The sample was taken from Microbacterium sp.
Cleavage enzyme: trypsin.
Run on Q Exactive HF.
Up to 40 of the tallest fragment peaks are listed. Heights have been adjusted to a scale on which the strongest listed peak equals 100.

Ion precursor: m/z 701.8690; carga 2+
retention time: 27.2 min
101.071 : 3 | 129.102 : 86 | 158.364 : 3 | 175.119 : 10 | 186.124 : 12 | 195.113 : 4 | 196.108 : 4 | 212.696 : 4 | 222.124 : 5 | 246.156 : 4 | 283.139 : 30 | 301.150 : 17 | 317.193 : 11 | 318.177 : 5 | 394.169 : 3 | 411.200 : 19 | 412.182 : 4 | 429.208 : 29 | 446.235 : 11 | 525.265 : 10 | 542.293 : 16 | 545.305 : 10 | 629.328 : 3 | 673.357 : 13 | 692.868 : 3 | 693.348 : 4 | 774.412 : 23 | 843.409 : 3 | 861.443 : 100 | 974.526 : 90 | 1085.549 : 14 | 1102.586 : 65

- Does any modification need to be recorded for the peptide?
  No, none to report.

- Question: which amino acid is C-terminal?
  R (arginine).

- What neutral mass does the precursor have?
  It comes to 1401.723 Da, via (m/z − 1.00728) × 2.

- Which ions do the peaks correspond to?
  m/z 175.119: y1
m/z 246.156: y2
m/z 317.193: y3
m/z 446.235: y4
m/z 545.305: y5
m/z 673.357: y6
m/z 774.412: y7
m/z 861.443: y8
m/z 974.526: y9
m/z 1102.586: y10
m/z 301.150: b3
m/z 429.208: b4
m/z 542.293: b5
m/z 629.328: b6
m/z 1085.549: y10-NH3
m/z 283.139: b3-H2O
m/z 411.200: b4-H2O
m/z 412.182: b4-NH3
m/z 525.265: b5-NH3
m/z 692.868: parent-H2O(2+)
m/z 693.348: parent-NH3(2+)
m/z 186.124: int GK
m/z 101.071: imm Q

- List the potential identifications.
  DGKQLSTQVEAAR (99%)

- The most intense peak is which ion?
  At m/z 861.443 the ion is y8, which denotes the last 8 residues (STQVEAAR), charge 1+.